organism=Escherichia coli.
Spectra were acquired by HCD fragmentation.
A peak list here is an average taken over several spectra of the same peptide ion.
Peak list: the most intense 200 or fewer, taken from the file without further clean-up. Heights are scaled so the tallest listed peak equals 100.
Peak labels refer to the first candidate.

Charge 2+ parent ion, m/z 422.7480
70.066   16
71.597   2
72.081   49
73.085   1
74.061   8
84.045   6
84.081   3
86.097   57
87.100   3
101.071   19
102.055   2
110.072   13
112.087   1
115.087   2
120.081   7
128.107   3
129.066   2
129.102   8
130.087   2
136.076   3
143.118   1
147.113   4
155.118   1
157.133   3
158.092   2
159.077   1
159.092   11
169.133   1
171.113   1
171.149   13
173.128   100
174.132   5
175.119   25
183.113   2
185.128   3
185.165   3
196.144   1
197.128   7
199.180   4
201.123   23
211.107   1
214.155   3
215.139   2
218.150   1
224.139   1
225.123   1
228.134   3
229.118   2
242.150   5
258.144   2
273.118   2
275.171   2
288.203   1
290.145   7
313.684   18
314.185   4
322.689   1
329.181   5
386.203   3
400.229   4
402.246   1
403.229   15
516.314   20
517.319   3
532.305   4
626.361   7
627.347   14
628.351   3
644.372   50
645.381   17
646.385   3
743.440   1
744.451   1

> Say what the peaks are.
175.119 y1 +R; 290.145 y2 +D; 403.229 y3 +L; 516.314 y4 +I; 644.372 y5 +Q; 322.689 y5(2+); 743.440 y6 +V; 201.123 b2 +TV; 329.181 b3 +Q; 158.092 y1-17; 273.118 y2-17; 386.203 y3-17; 626.361 y5-18; 627.347 y5-17; 313.684 y5-18(2+); 183.113 b2-18; 74.061 a1; 173.128 a2; 214.155 internal QI-28; 228.134 internal VQ; 229.118 internal LD; 242.150 internal QI; 72.081 immonium V; 84.045 immonium Q-17; 86.097 immonium L/I; 101.071 immonium Q; 112.087 immonium R-17; 73.085 immonium V isotope; 87.100 immonium L/I isotope; 174.132 a2 isotope; 314.185 y5-18(2+) isotope; 517.319 y4 isotope; 628.351 y5-17 isotope; 645.381 y5 isotope; 646.385 y5 2nd isotope

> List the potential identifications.
TVQILDR (99%)